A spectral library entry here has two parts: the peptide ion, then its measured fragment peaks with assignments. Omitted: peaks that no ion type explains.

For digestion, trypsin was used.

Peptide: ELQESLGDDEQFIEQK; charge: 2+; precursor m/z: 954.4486
129.102	100 (y1-H2O)
1208.544	56 (y10)
353.182	22 (b3-H2O)
1408.658	21 (y12)
1321.628	17 (y11)
386.204	15 (y3-H2O)
664.366	14 (y5)
1036.491	14 (y8)
215.139	12 (a2)
404.214	12 (y3)
1151.528	11 (y9)
517.299	11 (y4)
225.124	9 (b2-H2O)
371.193	9 (b3)
792.422	8 (y6)
1537.702	8 (y13)
275.171	7 (y2)
921.472	7 (y7)
569.258	7 (b5-H2O)
Probability: 0.99

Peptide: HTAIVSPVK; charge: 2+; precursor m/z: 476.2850
110.071	100 (imm(H))
147.110	38 (y1)
591.327	36 (b6-H2O)
814.503	30 (y8)
713.454	24 (y7)
343.234	22 (y3)
239.114	21 (b2)
609.338	20 (b6)
430.268	15 (y4)
522.303	9 (b5)
423.236	8 (b4)
787.442	8 (b8-H2O)
211.123	8 (a2)
Probability: 0.99

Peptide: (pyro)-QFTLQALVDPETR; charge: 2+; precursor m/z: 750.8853
502.263	100 (y4)
120.080	60 (imm(F))
900.476	57 (y8)
829.438	36 (y7)
716.365	32 (y6)
672.323	30 (b6)
617.287	29 (y5)
1028.542	24 (y9)
360.154	20 (b3)
473.239	19 (b4)
601.300	15 (b5)
101.070	15 (imm(Q))
Probability: 0.99